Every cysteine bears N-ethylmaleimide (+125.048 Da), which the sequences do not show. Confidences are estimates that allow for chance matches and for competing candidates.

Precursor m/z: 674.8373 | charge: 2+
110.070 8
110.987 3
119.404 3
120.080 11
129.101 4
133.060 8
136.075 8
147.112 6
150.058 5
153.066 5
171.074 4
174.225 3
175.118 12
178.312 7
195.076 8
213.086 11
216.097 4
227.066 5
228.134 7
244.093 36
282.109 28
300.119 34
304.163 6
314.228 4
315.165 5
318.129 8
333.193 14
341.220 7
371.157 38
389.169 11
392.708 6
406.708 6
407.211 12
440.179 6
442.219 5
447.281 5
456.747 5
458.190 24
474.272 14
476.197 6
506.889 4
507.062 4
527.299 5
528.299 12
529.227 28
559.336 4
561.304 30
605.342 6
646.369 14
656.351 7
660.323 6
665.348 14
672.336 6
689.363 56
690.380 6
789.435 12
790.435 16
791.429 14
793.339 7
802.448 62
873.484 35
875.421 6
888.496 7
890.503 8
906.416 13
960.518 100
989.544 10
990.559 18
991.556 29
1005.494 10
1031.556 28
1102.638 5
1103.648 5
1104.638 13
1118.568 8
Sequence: [Acetyl]-STSASAIQSGLER
Conf.: 0.99
Chemical formula: C54H93N17O23
Calculated monoisotopic mass: 1347.6630 Da
Backbone bonds with an ion: 9 of 12
Neutral mass: 1347.660 Da
Assigned peaks: {"y1": 175.118, "b2-H2O": 213.086, "internal QS": 216.097, "b3-H2O": 300.119, "y2": 304.163, "b3": 318.129, "b4-H2O": 371.157, "b4": 389.169, "b5-H2O": 458.190, "y4": 474.272, "b5": 476.197, "b6-H2O": 529.227, "y5": 561.304, "b7": 660.323, "y6-NH3": 672.336, "y6": 689.363, "y7": 802.448, "y8": 873.484, "b9": 875.421, "y9": 960.518, "y10": 1031.556}

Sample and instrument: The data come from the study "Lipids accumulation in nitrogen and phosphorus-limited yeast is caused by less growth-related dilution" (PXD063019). The study covers Yarrowia lipolytica and Rhodotorula toruloides. Recorded for this sample: strain: IFO0880; material: cells; method: label-free data-dependent acquisition, Orbitrap Fusion Lumos. Enzyme: trypsin. The experiment used HCD for fragmentation.